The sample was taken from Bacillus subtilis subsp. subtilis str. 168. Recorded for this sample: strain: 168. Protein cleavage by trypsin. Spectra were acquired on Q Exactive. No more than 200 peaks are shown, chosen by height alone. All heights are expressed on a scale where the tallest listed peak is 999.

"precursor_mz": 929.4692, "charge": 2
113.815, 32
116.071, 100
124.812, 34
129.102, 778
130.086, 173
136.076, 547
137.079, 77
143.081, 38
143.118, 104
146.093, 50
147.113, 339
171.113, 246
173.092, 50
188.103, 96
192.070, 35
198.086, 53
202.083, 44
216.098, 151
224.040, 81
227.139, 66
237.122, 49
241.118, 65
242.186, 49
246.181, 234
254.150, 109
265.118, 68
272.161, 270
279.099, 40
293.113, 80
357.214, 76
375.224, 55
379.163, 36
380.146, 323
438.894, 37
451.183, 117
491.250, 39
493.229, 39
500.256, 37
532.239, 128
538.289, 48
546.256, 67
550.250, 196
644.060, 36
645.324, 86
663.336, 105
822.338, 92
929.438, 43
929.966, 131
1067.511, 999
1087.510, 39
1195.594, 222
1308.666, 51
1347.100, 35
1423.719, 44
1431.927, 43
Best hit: VATYDLKPE(+14.02)MSAYEVK (0.80); or anything else (0.20)
Fragment assignments: 129.10: y1-H2O; 130.09: y1-NH3; 136.08: Y immonium; 137.08: Y immonium 13C; 143.12: a2; 147.11: y1; 171.11: b2; 173.09: internal AT; 237.12: internal TY-CO; 241.12: internal PE(+14.02); 242.19: internal LK; 246.18: y2; 254.15: b3-H2O; 265.12: internal TY; 272.16: b3; 279.10: internal YD; 293.11: internal YE; 357.21: y3-H2O; 375.22: y3; 380.15: internal TYD; 451.18: internal ATYD; 493.23: internal TYDL; 500.26: internal KPE(+14.02)M; 532.24: b5-H2O; 538.29: y4; 550.25: b5; 645.32: b6-H2O; 663.34: b6; 1067.51: y9; 1195.59: y10; 1423.72: y12